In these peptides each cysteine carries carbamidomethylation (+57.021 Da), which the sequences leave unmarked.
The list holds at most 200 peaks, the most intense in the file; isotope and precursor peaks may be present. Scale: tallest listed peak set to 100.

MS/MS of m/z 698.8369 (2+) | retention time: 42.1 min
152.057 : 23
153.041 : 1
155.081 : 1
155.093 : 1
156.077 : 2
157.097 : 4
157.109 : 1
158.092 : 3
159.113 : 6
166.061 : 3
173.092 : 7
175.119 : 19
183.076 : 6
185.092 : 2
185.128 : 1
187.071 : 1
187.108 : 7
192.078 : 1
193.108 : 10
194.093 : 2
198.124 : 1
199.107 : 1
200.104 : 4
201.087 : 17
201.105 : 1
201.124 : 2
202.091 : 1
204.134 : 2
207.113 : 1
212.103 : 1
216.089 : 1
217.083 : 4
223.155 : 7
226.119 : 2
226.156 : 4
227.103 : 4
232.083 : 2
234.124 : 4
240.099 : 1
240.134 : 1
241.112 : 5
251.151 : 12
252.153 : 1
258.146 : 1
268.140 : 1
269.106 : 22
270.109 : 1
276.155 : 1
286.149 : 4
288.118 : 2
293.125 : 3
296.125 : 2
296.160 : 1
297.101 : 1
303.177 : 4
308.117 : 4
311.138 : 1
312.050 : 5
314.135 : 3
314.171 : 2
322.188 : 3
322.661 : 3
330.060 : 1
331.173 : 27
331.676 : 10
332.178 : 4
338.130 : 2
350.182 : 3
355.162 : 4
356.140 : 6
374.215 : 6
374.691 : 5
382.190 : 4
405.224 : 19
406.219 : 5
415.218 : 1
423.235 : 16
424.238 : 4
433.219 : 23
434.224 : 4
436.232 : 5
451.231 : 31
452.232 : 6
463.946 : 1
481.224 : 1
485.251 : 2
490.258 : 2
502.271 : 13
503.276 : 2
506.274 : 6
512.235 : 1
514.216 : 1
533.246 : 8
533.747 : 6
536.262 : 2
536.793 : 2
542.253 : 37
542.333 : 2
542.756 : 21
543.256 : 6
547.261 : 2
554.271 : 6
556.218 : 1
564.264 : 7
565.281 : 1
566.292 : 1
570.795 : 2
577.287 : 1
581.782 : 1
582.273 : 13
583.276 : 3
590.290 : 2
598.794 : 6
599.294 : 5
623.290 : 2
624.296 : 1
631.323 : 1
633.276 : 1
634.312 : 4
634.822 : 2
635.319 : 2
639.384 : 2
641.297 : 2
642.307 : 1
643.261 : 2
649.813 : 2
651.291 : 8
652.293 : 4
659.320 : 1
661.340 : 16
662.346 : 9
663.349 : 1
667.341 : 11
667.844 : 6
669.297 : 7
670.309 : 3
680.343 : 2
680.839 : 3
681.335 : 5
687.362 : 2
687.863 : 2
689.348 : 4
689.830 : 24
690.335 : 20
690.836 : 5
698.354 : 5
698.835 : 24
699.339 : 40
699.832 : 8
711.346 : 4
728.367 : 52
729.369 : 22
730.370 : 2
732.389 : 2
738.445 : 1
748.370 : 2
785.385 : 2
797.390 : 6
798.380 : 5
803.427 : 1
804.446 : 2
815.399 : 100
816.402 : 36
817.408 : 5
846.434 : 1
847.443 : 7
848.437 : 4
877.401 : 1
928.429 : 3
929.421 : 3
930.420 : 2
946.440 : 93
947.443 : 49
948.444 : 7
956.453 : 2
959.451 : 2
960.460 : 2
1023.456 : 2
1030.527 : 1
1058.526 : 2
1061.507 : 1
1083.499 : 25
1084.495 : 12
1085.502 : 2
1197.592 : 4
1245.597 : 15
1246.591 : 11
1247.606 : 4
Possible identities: {"EALHMSPEQAQR": "almost certain, 99%"}
Modified residues: none | Formula: C57H93N19O20S | Calculated monoisotopic mass: 1395.6565 Da | Intensity explained: 71% | Cleavages seen: 10 of 11 | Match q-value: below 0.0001 | Source protein: Acetyltransferase, GNAT family (SPO3628, Q5LMD6) | Organism: Ruegeria pomeroyi | Order not fixed by the main ion series: P7-E8
Fragment annotation: 175.12 = y1; 303.18 = y2; 374.22 = y3; 502.27 = y4; 728.37 = y6; 815.40 = y7; 946.44 = y8; 1083.50 = y9; 542.25 = y9²⁺; 598.79 = y10²⁺; 634.31 = y11²⁺; 201.09 = b2; 314.17 = b3; 451.23 = b4; 582.27 = b5; 669.30 = b6; 1023.46 = b9; 512.24 = b9²⁺; 157.11 = y1-H2O; 158.09 = y1-NH3; 286.15 = y2-NH3; 485.25 = y4-NH3; 711.35 = y6-NH3; 797.39 = y7-H2O; 798.38 = y7-NH3; 928.43 = y8-H2O; 533.25 = y9-H2O²⁺; 183.08 = b2-H2O; 296.16 = b3-H2O; 433.22 = b4-H2O; 564.26 = b5-H2O; 651.29 = b6-H2O; 173.09 = a2; 423.24 = a4; 554.27 = a5; 689.83 = precursor-H2O²⁺; 698.84 = precursor²⁺; 157.10 = internal-SP-CO; 185.09 = internal-SP; 185.13 = internal-AL; 199.11 = internal-PE-CO; 200.10 = internal-QA; 223.16 = internal-LH-CO; 227.10 = internal-PE; 241.11 = internal-HM-CO; 251.15 = internal-LH; 269.11 = internal-HM; 296.13 = internal-SPE-H2O; 314.14 = internal-SPE; 322.19 = internal-ALH; 338.13 = internal-HMS-H2O; 355.16 = internal-PEQ; 356.14 = internal-HMS; 382.19 = internal-LHM; 201.11 = internal-QA M+1; 202.09 = b2 M+1; 252.15 = internal-LH M+1; 270.11 = internal-HM M+1; 424.24 = a4 M+1; 434.22 = b4-H2O M+1; 452.23 = b4 M+1; 503.28 = y4 M+1; 533.75 = y9-H2O²⁺ M+1; 542.76 = y9²⁺ M+1; 543.26 = y9²⁺ M+2; 583.28 = b5 M+1; 599.29 = y10²⁺ M+1; 652.29 = b6-H2O M+1; 690.34 = precursor-H2O²⁺ M+1; 690.84 = precursor-H2O²⁺ M+2; 699.34 = precursor²⁺ M+1; 729.37 = y6 M+1; 730.37 = y6 M+2; 816.40 = y7 M+1; 817.41 = y7 M+2; 947.44 = y8 M+1; 948.44 = y8 M+2; 1084.50 = y9 M+1; 1085.50 = y9 M+2

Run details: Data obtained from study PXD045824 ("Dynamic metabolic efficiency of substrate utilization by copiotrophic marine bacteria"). The study's record names Alteromonas macleodii and Ruegeria pomeroyi DSS-3. Conditions of this sample: strain: DSS-3; material: cells; medium: glucose + acetate. Digestion of the proteins employed trypsin. Instrument for these spectra: Orbitrap Fusion.